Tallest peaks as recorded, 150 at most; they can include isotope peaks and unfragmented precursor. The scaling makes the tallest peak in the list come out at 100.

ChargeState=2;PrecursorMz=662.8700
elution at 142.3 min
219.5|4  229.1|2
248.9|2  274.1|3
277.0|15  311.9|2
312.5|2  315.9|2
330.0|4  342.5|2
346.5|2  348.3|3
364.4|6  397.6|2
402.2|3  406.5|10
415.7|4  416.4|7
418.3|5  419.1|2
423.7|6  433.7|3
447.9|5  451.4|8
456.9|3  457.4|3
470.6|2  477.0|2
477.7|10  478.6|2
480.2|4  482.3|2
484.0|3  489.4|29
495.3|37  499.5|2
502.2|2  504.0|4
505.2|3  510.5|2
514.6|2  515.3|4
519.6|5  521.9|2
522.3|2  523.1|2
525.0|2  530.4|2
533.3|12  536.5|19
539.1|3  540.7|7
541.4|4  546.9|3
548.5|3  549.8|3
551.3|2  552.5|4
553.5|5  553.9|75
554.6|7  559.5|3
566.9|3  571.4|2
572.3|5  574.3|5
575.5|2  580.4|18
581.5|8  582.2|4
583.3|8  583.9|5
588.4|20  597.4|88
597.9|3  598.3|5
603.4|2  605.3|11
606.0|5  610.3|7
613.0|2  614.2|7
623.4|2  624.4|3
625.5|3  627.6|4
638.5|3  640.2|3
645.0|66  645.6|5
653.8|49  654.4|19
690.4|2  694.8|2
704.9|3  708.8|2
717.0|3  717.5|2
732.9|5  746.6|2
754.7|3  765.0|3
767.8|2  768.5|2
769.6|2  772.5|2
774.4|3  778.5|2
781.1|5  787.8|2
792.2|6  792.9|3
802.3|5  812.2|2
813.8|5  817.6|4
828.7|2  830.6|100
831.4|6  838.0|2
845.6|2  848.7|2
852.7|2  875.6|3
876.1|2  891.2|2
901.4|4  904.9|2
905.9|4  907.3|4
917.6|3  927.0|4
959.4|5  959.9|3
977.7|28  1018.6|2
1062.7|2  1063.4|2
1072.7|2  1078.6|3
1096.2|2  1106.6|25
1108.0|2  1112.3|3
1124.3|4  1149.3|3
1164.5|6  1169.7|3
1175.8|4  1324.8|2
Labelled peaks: 495.3 (y4) | 418.3 (b1 +[+304.2071]-L) | 533.3 (b2 +D) | 717.5 (b4 +PS) | 830.6 (b5 +I) | 977.7 (b6 +F) | 1106.6 (b7 +E) | 774.4 (y7-H2O) | 515.3 (b2-H2O) | 653.8 (parent-H2O++) | 831.4 (b5 13C)
Peptide call: [+304.2071]-LDPSIFESL (very strong)
PTMs: a TMTpro tag on the N-terminus | Explained intensity: 25% | Source protein: RuvB-like 1 (Ruvbl1, P60122) | Observed mass: 1323.725 Da | Specificity: one end was not made by the enzyme

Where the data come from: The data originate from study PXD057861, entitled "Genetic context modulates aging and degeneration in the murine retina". The sample material stems from Mus musculus. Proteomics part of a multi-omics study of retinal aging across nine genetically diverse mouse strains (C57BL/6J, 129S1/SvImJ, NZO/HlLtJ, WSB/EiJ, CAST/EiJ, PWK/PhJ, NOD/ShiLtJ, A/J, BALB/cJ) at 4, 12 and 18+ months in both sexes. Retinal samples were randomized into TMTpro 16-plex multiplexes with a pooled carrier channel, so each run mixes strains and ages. Digest: trypsin. Measured on Orbitrap Eclipse (CID). Fragment tolerance: 0.5 m/z.